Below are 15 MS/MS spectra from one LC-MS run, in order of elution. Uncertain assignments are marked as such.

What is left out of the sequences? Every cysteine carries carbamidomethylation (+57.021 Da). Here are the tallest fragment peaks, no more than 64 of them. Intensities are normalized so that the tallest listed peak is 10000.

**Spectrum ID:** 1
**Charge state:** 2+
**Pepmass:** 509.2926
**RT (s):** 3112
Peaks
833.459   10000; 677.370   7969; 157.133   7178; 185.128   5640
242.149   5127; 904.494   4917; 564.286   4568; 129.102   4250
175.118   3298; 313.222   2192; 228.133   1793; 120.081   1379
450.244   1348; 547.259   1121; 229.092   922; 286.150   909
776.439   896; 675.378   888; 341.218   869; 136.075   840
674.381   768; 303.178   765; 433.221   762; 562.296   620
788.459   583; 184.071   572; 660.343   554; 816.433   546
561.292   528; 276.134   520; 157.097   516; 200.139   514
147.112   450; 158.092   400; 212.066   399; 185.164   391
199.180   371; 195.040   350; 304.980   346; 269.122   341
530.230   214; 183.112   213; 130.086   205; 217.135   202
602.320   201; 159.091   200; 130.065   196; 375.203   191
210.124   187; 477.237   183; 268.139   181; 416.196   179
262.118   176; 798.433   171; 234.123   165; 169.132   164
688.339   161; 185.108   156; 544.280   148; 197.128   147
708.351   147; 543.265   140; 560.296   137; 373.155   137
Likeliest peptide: LAGVINFQR, 99%
Calculated mass: 1016.5767 Da | Precursor mass error: -6.0 ppm | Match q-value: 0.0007 | Neutral mass: 1016.571 Da
Peak identities: y(7) (833.46) | y(5) (677.37) | a(2) (157.13) | b(2) (185.13) | b(3) (242.15) | y(8) (904.49) | y(4) (564.29) | int(GV-CO) (129.10) | y(1) (175.12) | a(4) (313.22) | int(IN) (228.13) | imm F (120.08) | y(3) (450.24) | y(4)-NH3 (547.26) | y(2)-NH3 (286.15) | y(6) (776.44) | b(4) (341.22) | y(2) (303.18) | y(3)-NH3 (433.22) | y(5)-NH3 (660.34) | y(7)-NH3 (816.43) | int(FQ) (276.13) | int(GV) (157.10) | int(IN-CO) (200.14) | y(1)-NH3 (158.09) | int(INF) (375.20) | int(NF) (262.12) | int(NF-CO) (234.12)

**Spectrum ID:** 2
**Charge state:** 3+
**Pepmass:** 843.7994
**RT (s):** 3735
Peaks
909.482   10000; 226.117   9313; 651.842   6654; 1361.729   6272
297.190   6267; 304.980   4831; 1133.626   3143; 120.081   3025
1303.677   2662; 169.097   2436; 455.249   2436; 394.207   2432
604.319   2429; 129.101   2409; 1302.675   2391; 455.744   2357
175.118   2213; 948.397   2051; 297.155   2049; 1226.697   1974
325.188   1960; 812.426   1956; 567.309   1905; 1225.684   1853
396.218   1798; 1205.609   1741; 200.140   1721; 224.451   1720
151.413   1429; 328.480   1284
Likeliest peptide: LPGQLLPAHGLQPPQAPPGGQAGGLR picked at isotope +2, 60%
Neutral mass: 2528.376 Da (M+2 peak)
Peak identities: y(10) (909.48) | y(14)^2 (651.84) | y(14) isotope (1303.68) | y(10)^2 (455.25) | int(PPQA) (394.21) | y(14) (1302.68) | y(1) (175.12) | int(PQA) (297.16) | b(12) isotope (1226.70) | y(9) (812.43) | b(12) (1225.68) | b(4) (396.22) | y(13) (1205.61)

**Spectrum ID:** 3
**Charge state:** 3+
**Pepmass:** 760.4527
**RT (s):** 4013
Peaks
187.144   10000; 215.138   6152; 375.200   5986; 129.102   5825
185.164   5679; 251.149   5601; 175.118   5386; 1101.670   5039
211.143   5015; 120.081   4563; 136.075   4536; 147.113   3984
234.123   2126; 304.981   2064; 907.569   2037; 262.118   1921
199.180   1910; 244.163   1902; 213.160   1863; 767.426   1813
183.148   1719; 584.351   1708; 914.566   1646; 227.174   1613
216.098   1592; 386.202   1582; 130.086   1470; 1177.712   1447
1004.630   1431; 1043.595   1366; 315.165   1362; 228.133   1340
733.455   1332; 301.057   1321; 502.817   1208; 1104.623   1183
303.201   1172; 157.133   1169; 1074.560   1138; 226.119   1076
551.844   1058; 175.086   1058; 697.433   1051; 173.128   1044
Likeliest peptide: ALEKEPVPSILPPPLIPPSKR picked at isotope +1, 90%
Calculated mass: 2277.3460 Da | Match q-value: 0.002 | Neutral mass: 2278.336 Da (M+1 peak)
Peak identities: y(1) (175.12) | y(10) (1101.67) | y(8) (907.57) | b(7) (767.43) | y(5) (584.35) | y(9) (1004.63) | y(9)^2 (502.82) | a(2) (157.13) | y(6) (697.43)

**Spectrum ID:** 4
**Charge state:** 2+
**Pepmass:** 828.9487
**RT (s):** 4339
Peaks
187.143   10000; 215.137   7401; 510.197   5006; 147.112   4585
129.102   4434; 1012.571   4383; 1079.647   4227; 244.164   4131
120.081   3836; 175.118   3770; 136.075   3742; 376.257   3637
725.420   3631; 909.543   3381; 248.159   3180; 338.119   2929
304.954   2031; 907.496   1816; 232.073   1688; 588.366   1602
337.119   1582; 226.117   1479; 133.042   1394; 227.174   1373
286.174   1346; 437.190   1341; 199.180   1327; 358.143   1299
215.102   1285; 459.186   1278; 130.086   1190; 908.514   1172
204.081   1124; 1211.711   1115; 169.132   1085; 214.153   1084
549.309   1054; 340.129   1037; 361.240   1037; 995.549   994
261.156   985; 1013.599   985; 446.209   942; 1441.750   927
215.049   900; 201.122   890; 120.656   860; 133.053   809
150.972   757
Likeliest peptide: TLACMGLAIHQVLTK picked at isotope +1, 99%
Calculated mass: 1654.8899 Da | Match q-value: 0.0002 | Neutral mass: 1655.883 Da (M+1 peak)
Peak identities: a(2) (187.14) | b(2) (215.14) | y(1) (147.11) | y(1)-H2O (129.10) | y(10) (1079.65) | y(6) (725.42) | y(8) (909.54) | y(2) (248.16) | y(5) (588.37) | imm C(cam) (133.04) | b(3) (286.17) | y(1)-NH3 (130.09) | y(3) (361.24) | b(4) (446.21) | y(13) (1441.75)

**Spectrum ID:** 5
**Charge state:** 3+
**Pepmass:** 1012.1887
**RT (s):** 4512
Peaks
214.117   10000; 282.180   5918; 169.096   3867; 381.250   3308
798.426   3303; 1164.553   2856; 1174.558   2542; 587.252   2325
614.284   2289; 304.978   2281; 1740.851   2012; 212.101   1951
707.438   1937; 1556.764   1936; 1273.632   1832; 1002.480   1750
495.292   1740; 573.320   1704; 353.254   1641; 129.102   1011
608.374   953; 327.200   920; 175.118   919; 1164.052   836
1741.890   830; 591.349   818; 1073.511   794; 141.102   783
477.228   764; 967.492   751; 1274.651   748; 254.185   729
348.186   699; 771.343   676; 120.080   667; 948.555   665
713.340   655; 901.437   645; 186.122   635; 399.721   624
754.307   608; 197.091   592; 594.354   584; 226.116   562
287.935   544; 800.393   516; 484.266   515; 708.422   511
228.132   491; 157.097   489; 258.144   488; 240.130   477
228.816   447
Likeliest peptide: VNLPAIVPNFNNPSPSVVTATTSVHESNK picked at isotope +1, 95%
Calculated mass: 3032.5567 Da | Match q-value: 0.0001 | Neutral mass: 3033.544 Da (M+1 peak)
Peak identities: b(2) (214.12) | int(LPA) (282.18) | int(PA) (169.10) | int(PAIV) (381.25) | y(22)^2 isotope (1164.55) | y(11) (1174.56) | int(PNFNN) (587.25) | y(5) (614.28) | y(17) (1740.85) | int(PN) (212.10) | b(7) (707.44) | y(15) (1556.76) | y(12) (1273.63) | y(9) (1002.48) | b(5) (495.29) | y(1)-H2O (129.10) | b(6) (608.37) | b(3) (327.20) | y(22)^2 (1164.05) | b(6)-NH3 (591.35) | y(10) (1073.51) | int(PA-CO) (141.10) | y(4) (477.23) | y(3) (348.19) | imm F (120.08) | y(6) (713.34) | y(8) (901.44) | a(2) (186.12) | b(2)-NH3 (197.09) | y(7) (800.39) | int(NL) (228.13)

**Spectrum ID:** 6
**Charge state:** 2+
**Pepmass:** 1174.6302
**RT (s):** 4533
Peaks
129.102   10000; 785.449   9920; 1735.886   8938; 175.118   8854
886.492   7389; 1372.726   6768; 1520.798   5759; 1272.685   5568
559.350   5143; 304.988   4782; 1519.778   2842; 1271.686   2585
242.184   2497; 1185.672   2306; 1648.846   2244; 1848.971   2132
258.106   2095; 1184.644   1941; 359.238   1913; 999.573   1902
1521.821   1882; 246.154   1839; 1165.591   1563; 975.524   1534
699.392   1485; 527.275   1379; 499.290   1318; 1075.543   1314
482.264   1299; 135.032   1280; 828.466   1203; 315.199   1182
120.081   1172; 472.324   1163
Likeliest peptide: LKEQLSQ[+0.9840]FTSGQITPESLLAR picked at isotope +1, 55%; or LKEQLSQFTSGQITPESLLAR picked at isotope +2, 35%
The 1 Da shift has two readings: isotope or deamidation.
Neutral mass: 2347.246 Da (M+1 peak)
Peak identities for the first candidate: y(7) (785.45) | y(16) (1735.89) | y(1) (175.12) | y(8) (886.49) | y(13) (1372.73) | y(12) isotope (1272.69) | y(5) (559.35) | y(14) (1519.78) | y(12) (1271.69) | b(2) (242.18) | y(15) (1648.85) | y(17) (1848.97) | int(EQ) (258.11) | y(11) (1184.64) | y(3) (359.24) | y(9) (999.57) | y(2) (246.15) | p-NH3^2 (1165.59) | b(8) (975.52) | b(6) (699.39) | b(4) (499.29) | b(4)-NH3 (482.26) | imm F (120.08) | y(4) (472.32)

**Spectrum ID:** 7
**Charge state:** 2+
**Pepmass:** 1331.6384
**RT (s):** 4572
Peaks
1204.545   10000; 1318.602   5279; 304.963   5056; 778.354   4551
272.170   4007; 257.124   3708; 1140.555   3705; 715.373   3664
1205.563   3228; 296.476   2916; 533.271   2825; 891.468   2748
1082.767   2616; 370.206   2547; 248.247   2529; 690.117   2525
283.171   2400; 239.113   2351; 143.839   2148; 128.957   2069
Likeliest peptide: QQLPTFLQQMQNPDTLSAM[+15.9949]SNPR picked at isotope +1, 90%
Calculated mass: 2660.2687 Da | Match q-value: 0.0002 | Neutral mass: 2661.262 Da (M+1 peak)
Peak identities: y(11) (1204.55) | y(12) (1318.60) | y(7) (778.35) | y(2) (272.17) | b(2) (257.12) | y(11)-CH4SO (1140.56) | b(6) (715.37) | b(3) (370.21) | b(2)-H2O (239.11)

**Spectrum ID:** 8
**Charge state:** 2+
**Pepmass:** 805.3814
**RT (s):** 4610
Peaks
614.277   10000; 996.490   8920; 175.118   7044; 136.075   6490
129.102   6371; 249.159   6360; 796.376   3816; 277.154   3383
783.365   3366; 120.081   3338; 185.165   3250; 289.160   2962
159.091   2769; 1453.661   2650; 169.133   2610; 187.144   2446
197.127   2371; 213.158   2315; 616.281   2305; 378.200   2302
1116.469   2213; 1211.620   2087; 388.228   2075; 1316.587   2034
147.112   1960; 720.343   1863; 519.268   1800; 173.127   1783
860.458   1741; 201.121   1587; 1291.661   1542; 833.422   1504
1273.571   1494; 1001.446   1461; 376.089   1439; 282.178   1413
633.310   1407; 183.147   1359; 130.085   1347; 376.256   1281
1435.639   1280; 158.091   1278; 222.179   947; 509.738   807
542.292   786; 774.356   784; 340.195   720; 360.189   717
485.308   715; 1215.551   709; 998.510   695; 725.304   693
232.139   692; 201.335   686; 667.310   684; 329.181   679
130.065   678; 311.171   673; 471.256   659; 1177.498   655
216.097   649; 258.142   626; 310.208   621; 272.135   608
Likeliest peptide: LYTVDYLSNMVGGR with a sodium ion in place of a proton (+21.982 Da); the site is not settled, 90%
Neutral mass: 1608.748 Da
Peak identities: b(5) (614.28) | y(9) (996.49) | y(1) (175.12) | imm Y (136.08) | a(2) (249.16) | p-H2O^2 (796.38) | b(2) (277.15) | y(3) (289.16) | y(6)-NH3 (616.28) | b(3) (378.20) | y(10)-NH3 (1116.47) | y(4) (388.23) | y(12)-NH3 (1316.59) | y(7) (720.34) | y(5) (519.27) | int(TV-CO) (173.13) | int(TV) (201.12) | y(8) (833.42) | y(6) (633.31) | b(13) (1435.64) | y(1)-NH3 (158.09) | b(3)-H2O (360.19) | y(2) (232.14) | y(12)^2 (667.31) | y(3)-NH3 (272.14)

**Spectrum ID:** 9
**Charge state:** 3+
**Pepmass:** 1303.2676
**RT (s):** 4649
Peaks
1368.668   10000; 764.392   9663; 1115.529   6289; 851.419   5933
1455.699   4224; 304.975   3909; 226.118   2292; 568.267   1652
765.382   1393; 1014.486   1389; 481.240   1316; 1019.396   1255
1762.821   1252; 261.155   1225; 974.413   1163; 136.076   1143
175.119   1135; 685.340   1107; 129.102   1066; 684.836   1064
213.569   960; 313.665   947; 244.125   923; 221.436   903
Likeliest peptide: FATSCMTGYSPQLQGLSSGGLGSYSPGVTYSPVSGYNK picked at isotope +2, 90%
Calculated mass: 3904.7924 Da | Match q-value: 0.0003 | Neutral mass: 3906.781 Da (M+2 peak)
Peak identities: y(13) (1368.67) | y(7) (764.39) | y(10) (1115.53) | y(8) (851.42) | y(14) (1455.70) | int(PQ) (226.12) | y(5) (568.27) | y(9) (1014.49) | y(4) (481.24) | b(9) (1019.40) | y(17) (1762.82) | y(2) (261.16) | imm Y (136.08) | y(13)^2 isotope (685.34) | y(1)-H2O (129.10) | y(13)^2 (684.84) | y(2)-NH3 (244.13)

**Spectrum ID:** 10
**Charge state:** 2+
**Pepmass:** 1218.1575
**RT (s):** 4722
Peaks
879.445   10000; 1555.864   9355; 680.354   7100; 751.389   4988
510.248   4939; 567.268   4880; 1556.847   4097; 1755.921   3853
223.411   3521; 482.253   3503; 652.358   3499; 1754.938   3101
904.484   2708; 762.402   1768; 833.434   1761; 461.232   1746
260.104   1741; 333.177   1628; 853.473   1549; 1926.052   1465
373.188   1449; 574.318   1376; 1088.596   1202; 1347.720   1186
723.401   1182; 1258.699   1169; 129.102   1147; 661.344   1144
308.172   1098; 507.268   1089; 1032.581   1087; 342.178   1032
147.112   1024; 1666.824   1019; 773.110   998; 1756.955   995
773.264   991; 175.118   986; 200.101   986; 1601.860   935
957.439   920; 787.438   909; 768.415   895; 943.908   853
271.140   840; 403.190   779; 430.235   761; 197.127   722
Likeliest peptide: MQLHGIAQPVTAVALAATSLQADK picked at isotope +1, 99%
Calculated mass: 2433.3050 Da | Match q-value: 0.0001 | Neutral mass: 2434.300 Da (M+1 peak)
Peak identities: b(8) (879.45) | y(16) (1555.86) | b(6) (680.35) | b(7) (751.39) | b(4) (510.25) | b(5) (567.27) | a(4) (482.25) | a(6) (652.36) | y(18) (1754.94) | y(9) (904.48) | y(7) (762.40) | y(8) (833.43) | y(4) (461.23) | b(2) (260.10) | y(3) (333.18) | b(3) (373.19) | y(5) (574.32) | y(11) (1088.60) | y(13) (1258.70) | y(1)-H2O (129.10) | y(6) (661.34) | int(LHG) (308.17) | y(1) (147.11) | b(18)-NH3 (1756.96) | int(AQ) (200.10) | b(16) (1601.86) | int(PV) (197.13)

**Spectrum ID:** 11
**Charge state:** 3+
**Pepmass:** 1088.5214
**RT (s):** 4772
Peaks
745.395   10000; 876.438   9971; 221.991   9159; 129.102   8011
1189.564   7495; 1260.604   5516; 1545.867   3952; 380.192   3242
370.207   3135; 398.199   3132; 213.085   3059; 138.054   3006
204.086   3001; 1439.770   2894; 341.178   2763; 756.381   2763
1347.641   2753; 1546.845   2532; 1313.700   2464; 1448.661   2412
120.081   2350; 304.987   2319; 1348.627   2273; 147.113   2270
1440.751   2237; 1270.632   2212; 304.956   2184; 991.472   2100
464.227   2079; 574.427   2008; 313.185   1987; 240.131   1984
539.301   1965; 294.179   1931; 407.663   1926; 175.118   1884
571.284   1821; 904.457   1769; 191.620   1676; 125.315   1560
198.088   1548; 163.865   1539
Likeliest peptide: GSASLPVGSPGLLGSMSSGATTSATPDMPALMASR picked at isotope +1, 90%
Calculated mass: 3261.5679 Da | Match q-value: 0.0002 | Neutral mass: 3262.542 Da (M+1 peak)
Peak identities: y(7) (745.40) | y(8) (876.44) | y(11) (1189.56) | y(12) (1260.60) | b(5)-H2O (398.20) | int(PVGS) (341.18) | b(9) (756.38) | y(13) (1347.64) | y(14) (1448.66) | y(9) (991.47) | y(4) (464.23) | y(1) (175.12) | int(PALMAS) (571.28) | b(3)-H2O (198.09)

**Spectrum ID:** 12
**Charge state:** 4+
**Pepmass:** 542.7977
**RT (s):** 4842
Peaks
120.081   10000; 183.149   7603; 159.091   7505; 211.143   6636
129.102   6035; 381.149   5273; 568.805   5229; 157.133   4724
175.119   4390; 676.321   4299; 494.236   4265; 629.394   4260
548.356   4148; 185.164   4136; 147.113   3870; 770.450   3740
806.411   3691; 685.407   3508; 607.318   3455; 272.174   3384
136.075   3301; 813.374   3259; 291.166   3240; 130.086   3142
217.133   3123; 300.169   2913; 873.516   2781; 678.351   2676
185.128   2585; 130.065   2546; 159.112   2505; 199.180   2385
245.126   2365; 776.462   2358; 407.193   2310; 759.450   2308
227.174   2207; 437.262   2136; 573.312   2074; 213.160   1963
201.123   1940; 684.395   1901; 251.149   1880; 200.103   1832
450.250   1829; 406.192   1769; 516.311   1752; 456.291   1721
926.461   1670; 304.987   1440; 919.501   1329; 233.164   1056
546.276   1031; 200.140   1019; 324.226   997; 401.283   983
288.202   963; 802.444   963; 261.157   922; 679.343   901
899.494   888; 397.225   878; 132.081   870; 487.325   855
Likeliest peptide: DQHILAQLLPLLHGNVN[+0.9840]GSK, 98%
Calculated mass: 2167.1750 Da | Precursor mass error: -6.1 ppm | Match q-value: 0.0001 | Neutral mass: 2167.162 Da
Peak identities: y(1)-H2O (129.10) | b(3) (381.15) | y(11)^2 (568.81) | y(7) (676.32) | b(4) (494.24) | y(1) (147.11) | b(7) (806.41) | b(5) (607.32) | y(8) (813.37) | y(3) (291.17) | y(1)-NH3 (130.09) | b(6) (678.35) | y(8)^2 (407.19) | y(4) (406.19) | y(9) (926.46) | b(8) (919.50) | int(LLP) (324.23)

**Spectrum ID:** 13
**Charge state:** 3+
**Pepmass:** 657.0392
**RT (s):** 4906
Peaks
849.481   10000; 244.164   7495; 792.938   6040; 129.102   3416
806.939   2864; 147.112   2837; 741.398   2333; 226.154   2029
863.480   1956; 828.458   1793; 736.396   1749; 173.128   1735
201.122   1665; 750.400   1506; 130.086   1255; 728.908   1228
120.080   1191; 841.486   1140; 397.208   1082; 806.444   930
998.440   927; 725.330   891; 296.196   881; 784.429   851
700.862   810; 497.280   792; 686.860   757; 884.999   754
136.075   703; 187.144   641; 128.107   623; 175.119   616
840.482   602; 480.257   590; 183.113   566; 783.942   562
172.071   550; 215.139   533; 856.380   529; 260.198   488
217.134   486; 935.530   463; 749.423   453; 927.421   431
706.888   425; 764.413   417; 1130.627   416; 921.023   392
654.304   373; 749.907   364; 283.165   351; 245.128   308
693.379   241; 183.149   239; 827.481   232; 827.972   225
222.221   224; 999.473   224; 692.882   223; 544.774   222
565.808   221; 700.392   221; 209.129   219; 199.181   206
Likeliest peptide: no reliable match
Neutral mass: 1968.096 Da

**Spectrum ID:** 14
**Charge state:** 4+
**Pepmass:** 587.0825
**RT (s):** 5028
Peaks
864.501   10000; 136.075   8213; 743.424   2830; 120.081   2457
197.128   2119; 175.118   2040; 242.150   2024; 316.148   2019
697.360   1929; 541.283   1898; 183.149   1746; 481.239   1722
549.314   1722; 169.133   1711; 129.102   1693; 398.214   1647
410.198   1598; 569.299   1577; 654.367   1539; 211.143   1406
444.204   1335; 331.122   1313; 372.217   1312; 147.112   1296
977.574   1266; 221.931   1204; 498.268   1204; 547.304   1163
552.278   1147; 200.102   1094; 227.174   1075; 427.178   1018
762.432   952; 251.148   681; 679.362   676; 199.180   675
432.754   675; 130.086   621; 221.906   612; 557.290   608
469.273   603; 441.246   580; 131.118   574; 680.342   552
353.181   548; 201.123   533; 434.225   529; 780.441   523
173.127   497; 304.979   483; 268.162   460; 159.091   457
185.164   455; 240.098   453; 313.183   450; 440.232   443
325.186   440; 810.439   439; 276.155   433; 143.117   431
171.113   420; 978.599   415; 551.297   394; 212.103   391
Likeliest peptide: QQLGAAQILQSDLLPILTQHR picked at isotope +2, 99%
Calculated mass: 2342.3070 Da | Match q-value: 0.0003 | Neutral mass: 2344.301 Da (M+2 peak)
Peak identities: y(7) (864.50) | y(1) (175.12) | int(LGA) (242.15) | int(SDL) (316.15) | b(7) (697.36) | y(4) (541.28) | b(5)-NH3 (481.24) | b(4)-NH3 (410.20) | b(6) (569.30) | y(5) (654.37) | int(LQSD) (444.20) | int(QSD) (331.12) | y(8) (977.57) | b(5) (498.27) | b(6)-NH3 (552.28) | int(GAA) (200.10) | y(7)^2 (432.75) | b(7)-NH3 (680.34) | b(3)-NH3 (353.18) | b(2)-NH3 (240.10) | y(3) (440.23) | b(8) (810.44) | b(6)-H2O (551.30)

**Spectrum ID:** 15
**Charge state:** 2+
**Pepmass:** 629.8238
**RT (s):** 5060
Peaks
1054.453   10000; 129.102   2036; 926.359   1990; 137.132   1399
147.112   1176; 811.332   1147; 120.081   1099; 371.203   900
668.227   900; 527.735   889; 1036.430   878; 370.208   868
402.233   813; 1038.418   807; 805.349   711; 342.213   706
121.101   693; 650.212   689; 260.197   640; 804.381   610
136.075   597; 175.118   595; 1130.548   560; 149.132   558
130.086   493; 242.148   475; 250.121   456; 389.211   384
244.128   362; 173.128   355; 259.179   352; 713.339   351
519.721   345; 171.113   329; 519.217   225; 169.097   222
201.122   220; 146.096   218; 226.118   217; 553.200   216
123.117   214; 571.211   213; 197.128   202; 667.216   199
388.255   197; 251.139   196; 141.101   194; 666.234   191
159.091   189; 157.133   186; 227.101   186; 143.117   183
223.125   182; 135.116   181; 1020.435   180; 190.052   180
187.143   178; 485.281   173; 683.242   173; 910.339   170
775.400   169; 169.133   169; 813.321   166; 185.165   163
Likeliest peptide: KDQICPEIQK, 70%
Neutral mass: 1257.633 Da
Peak identities: y(1)-H2O (129.10) | y(1) (147.11) | y(9) (1130.55) | y(1)-NH3 (130.09) | b(2) (244.13) | b(2)-H2O (226.12) | y(3) (388.26) | b(2)-NH3 (227.10)

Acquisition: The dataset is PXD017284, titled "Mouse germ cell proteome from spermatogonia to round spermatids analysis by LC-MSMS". In terms of species, the sample is from Mus musculus. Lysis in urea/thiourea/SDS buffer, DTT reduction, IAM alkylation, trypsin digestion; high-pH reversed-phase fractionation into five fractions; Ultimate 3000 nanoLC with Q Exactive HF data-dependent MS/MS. Conditions of this sample: material: male germ cells; fraction: fraction 5. The digest was prepared with trypsin. Measured on Q Exactive HF (HCD).